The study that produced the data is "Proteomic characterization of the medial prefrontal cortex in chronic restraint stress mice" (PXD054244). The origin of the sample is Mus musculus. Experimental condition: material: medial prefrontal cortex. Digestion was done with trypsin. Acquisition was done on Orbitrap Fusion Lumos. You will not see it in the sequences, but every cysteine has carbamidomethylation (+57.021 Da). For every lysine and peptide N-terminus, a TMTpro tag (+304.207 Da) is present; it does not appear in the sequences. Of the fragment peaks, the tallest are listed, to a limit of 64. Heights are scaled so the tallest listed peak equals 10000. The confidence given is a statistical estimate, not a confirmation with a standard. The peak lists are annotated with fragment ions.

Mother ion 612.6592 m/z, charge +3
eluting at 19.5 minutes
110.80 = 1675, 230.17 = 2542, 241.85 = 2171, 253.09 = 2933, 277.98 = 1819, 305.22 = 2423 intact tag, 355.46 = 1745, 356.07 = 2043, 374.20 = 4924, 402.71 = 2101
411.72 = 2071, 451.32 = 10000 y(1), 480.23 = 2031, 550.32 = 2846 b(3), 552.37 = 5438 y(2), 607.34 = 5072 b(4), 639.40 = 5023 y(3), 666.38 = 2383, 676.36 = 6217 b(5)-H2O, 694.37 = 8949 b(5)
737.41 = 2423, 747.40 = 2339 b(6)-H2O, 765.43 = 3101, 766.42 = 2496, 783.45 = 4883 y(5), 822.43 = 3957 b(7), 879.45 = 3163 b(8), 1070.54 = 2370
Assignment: GSTGSAGGSSGSSTK (99%)
Modifications: only the fixed ones | Formula: C61[13C]14H128N18[15N]4O30 | Calculated monoisotopic mass: 1834.9518 Da | Share of listed intensity explained: 61% | Bonds covered: 9 of 14 | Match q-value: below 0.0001 | Protein: SAFB-like transcription modulator (Sltm, Q8CH25) | Residues: 370-384 | Species: Mus musculus